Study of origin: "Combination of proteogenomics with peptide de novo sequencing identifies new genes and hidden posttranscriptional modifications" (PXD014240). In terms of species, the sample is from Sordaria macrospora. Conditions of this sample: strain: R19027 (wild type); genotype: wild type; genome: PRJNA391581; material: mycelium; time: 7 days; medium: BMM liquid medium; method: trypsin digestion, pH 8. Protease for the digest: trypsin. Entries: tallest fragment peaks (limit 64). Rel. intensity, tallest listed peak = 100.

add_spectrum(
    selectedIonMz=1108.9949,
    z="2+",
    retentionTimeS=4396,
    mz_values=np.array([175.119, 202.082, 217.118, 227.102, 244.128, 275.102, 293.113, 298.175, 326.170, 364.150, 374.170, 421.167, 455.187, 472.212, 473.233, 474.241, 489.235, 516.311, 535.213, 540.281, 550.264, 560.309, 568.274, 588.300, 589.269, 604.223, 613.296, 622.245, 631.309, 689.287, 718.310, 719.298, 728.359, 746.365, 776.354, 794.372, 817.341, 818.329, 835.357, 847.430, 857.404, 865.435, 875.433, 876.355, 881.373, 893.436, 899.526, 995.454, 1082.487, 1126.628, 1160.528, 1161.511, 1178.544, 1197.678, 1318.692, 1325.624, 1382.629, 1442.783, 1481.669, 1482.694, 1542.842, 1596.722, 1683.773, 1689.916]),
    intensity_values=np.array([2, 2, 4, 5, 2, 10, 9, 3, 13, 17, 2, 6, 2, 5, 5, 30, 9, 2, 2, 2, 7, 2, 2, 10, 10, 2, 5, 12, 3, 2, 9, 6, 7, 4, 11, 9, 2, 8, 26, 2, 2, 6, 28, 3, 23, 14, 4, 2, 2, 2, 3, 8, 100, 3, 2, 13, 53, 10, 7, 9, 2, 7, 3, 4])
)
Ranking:
  (+42.01)-SYAGNSNVGFPSIYEDGNQR, 0.99
Modified residues: acetylation on the N-terminus | Monoisotopic mass: 2215.9770 Da | Error: -0.8 ppm | Intensity explained: 59% | Bond coverage: 12 of 19 | Order not shown by the fragments: S1-Y2, N7-V8, G9-F10, P11-I13, G17-Q19
Interpreted peaks: 1178.544: y10, 1382.629: y12, 474.241: y4, 835.357: b8, 881.373: y7, 364.150: b3, 622.245: b6, 275.102: b2-18, 589.269: y5, 718.310: y6, 293.113: b2, 1161.511: y10-17, 818.329: b8-17, 1481.669: b14-18, 421.167: b4, 298.175: internal PSI, 1160.528: y10-18, 202.082: internal NS, 817.341: b8-18, 175.119: y1, 535.213: b5